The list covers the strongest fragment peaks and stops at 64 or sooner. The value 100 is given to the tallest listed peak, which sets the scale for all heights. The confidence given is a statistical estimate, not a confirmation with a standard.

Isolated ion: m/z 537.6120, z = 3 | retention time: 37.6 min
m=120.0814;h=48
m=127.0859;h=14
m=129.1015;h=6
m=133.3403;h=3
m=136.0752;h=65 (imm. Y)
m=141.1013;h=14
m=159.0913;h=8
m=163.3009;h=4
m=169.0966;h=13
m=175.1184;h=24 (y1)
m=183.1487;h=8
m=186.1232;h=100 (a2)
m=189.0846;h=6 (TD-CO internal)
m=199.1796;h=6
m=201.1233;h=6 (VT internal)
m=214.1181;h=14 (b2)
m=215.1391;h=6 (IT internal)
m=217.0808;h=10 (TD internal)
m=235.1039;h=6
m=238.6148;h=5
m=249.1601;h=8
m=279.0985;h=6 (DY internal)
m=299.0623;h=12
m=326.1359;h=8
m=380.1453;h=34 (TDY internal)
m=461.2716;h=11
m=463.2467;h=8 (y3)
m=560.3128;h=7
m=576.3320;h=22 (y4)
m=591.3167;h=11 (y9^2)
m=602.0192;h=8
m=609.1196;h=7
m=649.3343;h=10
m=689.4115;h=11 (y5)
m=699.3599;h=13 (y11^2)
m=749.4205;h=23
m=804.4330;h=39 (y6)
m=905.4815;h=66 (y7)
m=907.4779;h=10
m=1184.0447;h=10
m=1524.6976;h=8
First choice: NVTDYITDIIC[+57.0215]KR (0.99)
PTMs: carbamidomethylation on C11
Chemical formula: C69H115N19O23S
Monoisotopic mass: 1609.8134 Da
Precursor error: +0.5 ppm
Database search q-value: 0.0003
Residues the ladder does not order: N1-V2, T3-D4, Y5-I6, C11-K12

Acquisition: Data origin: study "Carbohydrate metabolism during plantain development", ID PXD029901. Sample source (organism): Musa AAB Group. Conditions of this sample: material: fruit pulp; extract: phenol extraction, ammonium acetate precipitation, tryptic digest. Protease for the digest: trypsin. The peptides were measured on Q Exactive.